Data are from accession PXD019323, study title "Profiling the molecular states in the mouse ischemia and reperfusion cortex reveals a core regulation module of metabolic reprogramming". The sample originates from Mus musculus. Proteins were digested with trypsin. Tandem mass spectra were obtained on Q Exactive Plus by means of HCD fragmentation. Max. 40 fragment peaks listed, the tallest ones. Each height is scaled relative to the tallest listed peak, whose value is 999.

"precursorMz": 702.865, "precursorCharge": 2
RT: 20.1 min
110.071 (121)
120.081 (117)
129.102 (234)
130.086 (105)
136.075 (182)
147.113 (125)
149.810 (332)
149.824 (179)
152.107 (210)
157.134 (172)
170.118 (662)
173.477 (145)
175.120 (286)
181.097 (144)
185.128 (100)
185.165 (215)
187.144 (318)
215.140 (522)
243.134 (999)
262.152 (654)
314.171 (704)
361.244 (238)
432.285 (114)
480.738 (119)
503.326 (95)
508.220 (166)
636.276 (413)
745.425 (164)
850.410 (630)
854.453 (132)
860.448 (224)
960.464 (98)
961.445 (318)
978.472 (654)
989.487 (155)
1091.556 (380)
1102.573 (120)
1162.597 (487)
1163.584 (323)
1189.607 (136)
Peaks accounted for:
175.12 → y1
262.15 → y2
508.22 → y4
636.28 → y5
850.41 → y6
978.47 → y7
1091.56 → y8
1162.60 → y9
243.13 → b2
314.17 → b3
960.46 → y7-H2O
961.45 → y7-NH3
480.74 → y7-H2O++
215.14 → a2
157.13 → AL-CO internal
185.13 → AL internal
Sequence: LEALQK[hydroxyisobutyryl]QMDSR
Certainty: 90%
Modifications: hydroxyisobutyrylation on K6 | Molecular formula: C58H101N17O21S | Calculated monoisotopic mass: 1403.7079 Da | Cleavages seen: 8 of 10 | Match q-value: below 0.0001 | Residues the ladder does not order: L1-E2, M8-D9